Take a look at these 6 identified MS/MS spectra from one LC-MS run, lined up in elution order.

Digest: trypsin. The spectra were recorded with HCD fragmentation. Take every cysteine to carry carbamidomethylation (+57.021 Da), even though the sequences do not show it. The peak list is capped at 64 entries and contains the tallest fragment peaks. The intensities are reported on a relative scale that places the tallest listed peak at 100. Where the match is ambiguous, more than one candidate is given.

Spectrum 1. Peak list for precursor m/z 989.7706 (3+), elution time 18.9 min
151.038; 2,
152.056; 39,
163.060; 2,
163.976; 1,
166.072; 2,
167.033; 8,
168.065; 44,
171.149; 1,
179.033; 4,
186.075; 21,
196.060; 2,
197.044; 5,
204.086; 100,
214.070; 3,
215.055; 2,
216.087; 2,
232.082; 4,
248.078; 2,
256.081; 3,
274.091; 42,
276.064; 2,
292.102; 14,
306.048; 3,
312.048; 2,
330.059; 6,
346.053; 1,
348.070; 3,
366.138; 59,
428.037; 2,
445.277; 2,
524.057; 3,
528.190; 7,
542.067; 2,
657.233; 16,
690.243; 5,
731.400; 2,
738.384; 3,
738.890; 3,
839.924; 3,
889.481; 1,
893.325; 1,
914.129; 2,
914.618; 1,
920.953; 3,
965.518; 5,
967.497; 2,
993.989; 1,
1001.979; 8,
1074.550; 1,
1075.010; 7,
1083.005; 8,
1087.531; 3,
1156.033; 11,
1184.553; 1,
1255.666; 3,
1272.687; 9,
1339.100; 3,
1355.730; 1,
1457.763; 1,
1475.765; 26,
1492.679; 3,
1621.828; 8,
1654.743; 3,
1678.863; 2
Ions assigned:
168.065,HexNAc-2H2O oxonium
171.149,a2
186.075,HexNAc-H2O oxonium
204.086,HexNAc oxonium
274.091,NeuAc-H2O oxonium
292.102,NeuAc oxonium
366.138,HexHexNAc oxonium
445.277,y4
528.190,Hex2HexNAc oxonium
657.233,HexHexNAcNeuAc oxonium
731.400,y7
738.384,Y1²⁺
738.890,Y1²⁺ iso1
839.924,Y2²⁺
889.481,y9
920.953,Y3²⁺
1001.979,Y4²⁺
1074.550,y11
1083.005,Y5²⁺
1272.687,Y0
1475.765,Y1
1621.828,Y1+Fuc
1678.863,Y2
Hits:
1) VVAN[Glycan:HexNAc3Hex4Fuc1NeuAc1]GTGTQGQLK: 90%
Chemical formula: C118H199N21O66
Neutral mass: 2966.290 Da
Order not fixed by the main ion series: A3-N4, G5-T6, G7-Q9, G10-K13

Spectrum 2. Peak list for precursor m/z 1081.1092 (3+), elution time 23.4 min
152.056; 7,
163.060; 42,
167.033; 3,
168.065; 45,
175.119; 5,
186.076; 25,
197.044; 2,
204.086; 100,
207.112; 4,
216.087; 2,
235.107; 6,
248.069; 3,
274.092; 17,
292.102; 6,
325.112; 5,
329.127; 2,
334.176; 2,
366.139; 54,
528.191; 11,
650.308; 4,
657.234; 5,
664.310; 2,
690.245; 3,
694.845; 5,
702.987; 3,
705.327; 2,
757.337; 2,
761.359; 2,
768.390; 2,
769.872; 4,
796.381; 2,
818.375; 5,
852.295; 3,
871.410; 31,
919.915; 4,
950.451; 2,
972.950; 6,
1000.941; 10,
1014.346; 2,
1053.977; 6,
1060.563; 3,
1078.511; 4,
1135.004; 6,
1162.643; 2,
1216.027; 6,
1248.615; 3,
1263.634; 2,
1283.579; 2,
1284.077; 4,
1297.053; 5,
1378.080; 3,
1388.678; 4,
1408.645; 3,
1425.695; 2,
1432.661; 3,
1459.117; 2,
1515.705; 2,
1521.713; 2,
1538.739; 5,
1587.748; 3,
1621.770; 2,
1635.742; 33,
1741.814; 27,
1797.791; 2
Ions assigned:
168.065,HexNAc-2H2O oxonium
175.119,y1
186.076,HexNAc-H2O oxonium
204.086,HexNAc oxonium
207.112,a2
235.107,b2
334.176,b3
366.139,HexHexNAc oxonium
528.191,Hex2HexNAc oxonium
664.310,b6
702.987,Y3³⁺
769.872,Y0²⁺
871.410,Y1²⁺
972.950,Y2²⁺
1053.977,Y3²⁺
1135.004,Y4²⁺
1216.027,Y5²⁺
1538.739,Y0
1741.814,Y1
Hits:
1) AYVCGIQNSVSANR with an N-glycan of about 1703 Da, composition not settled: 90%
Neutral mass: 3240.306 Da

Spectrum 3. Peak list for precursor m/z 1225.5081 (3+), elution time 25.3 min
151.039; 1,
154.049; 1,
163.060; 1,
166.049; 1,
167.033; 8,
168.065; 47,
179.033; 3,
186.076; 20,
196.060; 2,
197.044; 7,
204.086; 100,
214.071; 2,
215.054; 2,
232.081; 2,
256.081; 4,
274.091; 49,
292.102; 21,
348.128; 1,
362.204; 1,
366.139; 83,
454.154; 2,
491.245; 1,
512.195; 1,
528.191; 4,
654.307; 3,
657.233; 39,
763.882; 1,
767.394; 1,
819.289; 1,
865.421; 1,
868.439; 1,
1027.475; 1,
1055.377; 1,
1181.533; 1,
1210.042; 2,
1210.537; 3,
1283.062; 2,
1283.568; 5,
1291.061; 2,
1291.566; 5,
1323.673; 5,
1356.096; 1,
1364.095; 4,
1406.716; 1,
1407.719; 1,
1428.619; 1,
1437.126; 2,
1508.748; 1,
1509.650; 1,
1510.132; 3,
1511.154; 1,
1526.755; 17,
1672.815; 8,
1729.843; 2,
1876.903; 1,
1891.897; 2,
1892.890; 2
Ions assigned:
168.065,HexNAc-2H2O oxonium
186.076,HexNAc-H2O oxonium
204.086,HexNAc oxonium
274.091,NeuAc-H2O oxonium
292.102,NeuAc oxonium
362.204,y3
366.139,HexHexNAc oxonium
491.245,y4
512.195,HexHexNAcFuc oxonium
528.191,Hex2HexNAc oxonium
654.307,y5
657.233,HexHexNAcNeuAc oxonium
763.882,Y1²⁺
767.394,y6
865.421,Y2²⁺
868.439,y7
1027.475,Y4²⁺
1323.673,Y0
1526.755,Y1
1672.815,Y1+Fuc
1729.843,Y2
1891.897,Y3
1892.890,Y3 iso1
Hits:
1) IVN[Glycan:HexNAc4Hex5Fuc1NeuAc2]ETLYENTK: 90%
Chemical formula: C148H240N20O86
Neutral mass: 3673.502 Da
Order not fixed by the main ion series: I1-E4, N9-K11

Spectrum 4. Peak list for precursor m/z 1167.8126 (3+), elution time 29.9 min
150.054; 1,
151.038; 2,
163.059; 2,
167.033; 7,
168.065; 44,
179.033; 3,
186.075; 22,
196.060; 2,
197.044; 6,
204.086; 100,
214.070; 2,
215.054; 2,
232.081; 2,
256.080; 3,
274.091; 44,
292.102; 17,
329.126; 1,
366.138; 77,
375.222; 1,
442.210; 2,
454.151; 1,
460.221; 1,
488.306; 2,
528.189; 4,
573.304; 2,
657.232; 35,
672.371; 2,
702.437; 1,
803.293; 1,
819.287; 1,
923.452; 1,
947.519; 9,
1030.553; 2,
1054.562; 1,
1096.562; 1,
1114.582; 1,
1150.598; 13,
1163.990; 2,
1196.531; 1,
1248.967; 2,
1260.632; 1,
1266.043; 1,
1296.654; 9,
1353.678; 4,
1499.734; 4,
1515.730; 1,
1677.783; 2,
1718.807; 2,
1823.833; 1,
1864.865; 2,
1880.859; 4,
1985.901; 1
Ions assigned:
168.065,HexNAc-2H2O oxonium
186.075,HexNAc-H2O oxonium
204.086,HexNAc oxonium
274.091,NeuAc-H2O oxonium
292.102,NeuAc oxonium
329.126,b3-H2O
366.138,HexHexNAc oxonium
375.222,y3
442.210,b4-H2O
460.221,b4
488.306,y4
528.189,Hex2HexNAc oxonium
573.304,b5
657.232,HexHexNAcNeuAc oxonium
672.371,b6
702.437,y6
947.519,Y0
1150.598,Y1
1296.654,Y1+Fuc
1353.678,Y2
1499.734,Y2+Fuc
1515.730,Y3
1677.783,Y4
Hits:
1) N[Glycan:HexNAc5Hex5Fuc1NeuAc2]MTLLVEK: 90%
Chemical formula: C139H233N17O83S
Neutral mass: 3500.416 Da
Order not fixed by the main ion series: N1-M2, T3-L4, E7-K8

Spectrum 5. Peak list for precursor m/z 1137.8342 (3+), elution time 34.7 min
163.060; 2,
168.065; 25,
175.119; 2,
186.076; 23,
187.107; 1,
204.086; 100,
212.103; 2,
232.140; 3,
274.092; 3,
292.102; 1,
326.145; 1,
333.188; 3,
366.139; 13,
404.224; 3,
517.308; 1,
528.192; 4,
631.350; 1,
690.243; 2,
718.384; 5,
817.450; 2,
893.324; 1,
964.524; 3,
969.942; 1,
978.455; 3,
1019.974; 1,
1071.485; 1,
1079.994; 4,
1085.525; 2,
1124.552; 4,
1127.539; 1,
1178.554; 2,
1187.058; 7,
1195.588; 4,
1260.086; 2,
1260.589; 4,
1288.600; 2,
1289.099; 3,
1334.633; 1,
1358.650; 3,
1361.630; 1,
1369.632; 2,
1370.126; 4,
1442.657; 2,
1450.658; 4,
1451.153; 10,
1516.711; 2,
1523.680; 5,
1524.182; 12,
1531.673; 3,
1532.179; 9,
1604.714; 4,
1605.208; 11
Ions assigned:
168.065,HexNAc-2H2O oxonium
175.119,y1
186.076,HexNAc-H2O oxonium
187.107,internal VS
204.086,HexNAc oxonium
212.103,internal PN
232.140,y2
326.145,internal PNN
333.188,y3
366.139,HexHexNAc oxonium
404.224,y4
517.308,y5
528.192,Hex2HexNAc oxonium
631.350,y6
718.384,y7
817.450,y8
964.524,y9
969.942,y18-NH3²⁺
978.455,y18²⁺
1019.974,y19-H2O²⁺
1085.525,Y0²⁺
1124.552,y10
1178.554,y11-NH3
1187.058,Y1²⁺
1195.588,y11
1260.086,Y1+Fuc²⁺
1260.589,Y1+Fuc²⁺ iso1
1288.600,Y2²⁺
1289.099,Y2²⁺ iso1
1358.650,y12
1361.630,Y2+Fuc²⁺
1369.632,Y3²⁺
1370.126,Y3²⁺ iso1
1442.657,y13-NH3
1450.658,Y4²⁺
1451.153,Y4²⁺ iso1
1516.711,y14
1531.673,Y5²⁺
1532.179,Y5²⁺ iso1
Hits:
1) ITPNNNGTYACFVSNLATGR, glycosylated (about 1241 Da of glycan, composition uncertain): 90%
Neutral mass: 3410.481 Da

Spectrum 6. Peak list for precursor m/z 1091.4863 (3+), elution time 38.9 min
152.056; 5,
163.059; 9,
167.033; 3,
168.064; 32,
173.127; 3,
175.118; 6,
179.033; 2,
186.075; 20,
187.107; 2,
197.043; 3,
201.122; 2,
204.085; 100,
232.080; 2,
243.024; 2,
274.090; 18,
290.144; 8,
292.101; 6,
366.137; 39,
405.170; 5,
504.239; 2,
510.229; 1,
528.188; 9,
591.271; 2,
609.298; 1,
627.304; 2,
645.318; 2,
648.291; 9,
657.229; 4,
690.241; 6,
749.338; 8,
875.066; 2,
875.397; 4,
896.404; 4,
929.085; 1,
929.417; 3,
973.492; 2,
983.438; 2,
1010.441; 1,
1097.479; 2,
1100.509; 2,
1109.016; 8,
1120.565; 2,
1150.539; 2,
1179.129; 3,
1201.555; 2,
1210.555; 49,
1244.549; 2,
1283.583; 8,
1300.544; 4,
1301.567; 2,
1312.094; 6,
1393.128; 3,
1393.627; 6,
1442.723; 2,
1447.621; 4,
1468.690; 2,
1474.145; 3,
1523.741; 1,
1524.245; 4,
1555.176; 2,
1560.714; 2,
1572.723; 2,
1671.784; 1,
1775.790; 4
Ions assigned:
168.064,HexNAc-2H2O oxonium
173.127,a2
175.118,y1
186.075,HexNAc-H2O oxonium
187.107,internal SV
201.122,b2
204.085,HexNAc oxonium
290.144,y2
366.137,HexHexNAc oxonium
405.170,y3
504.239,y4
528.188,Hex2HexNAc oxonium
591.271,y5
627.304,b8-H2O
645.318,b8
648.291,y6
749.338,y7
875.066,Y2³⁺
875.397,Y2³⁺ iso1
896.404,y8
929.085,Y3³⁺
929.417,Y3³⁺ iso1
973.492,b11
1010.441,y9
1097.479,y10
1109.016,Y0²⁺
1120.565,b12
1210.555,Y1²⁺
1244.549,y11
1312.094,Y2²⁺
1393.128,Y3²⁺
1393.627,Y3²⁺ iso1
1468.690,b15
1474.145,Y4²⁺
1555.176,Y5²⁺
1572.723,y14
1671.784,y15
Hits:
1) SLGSGGSVSQLFSNFTGSVDDR with an N-glycan of about 1054 Da, composition not settled, taking the precursor as the M+1 isotope peak: 90%
Neutral mass: 3271.437 Da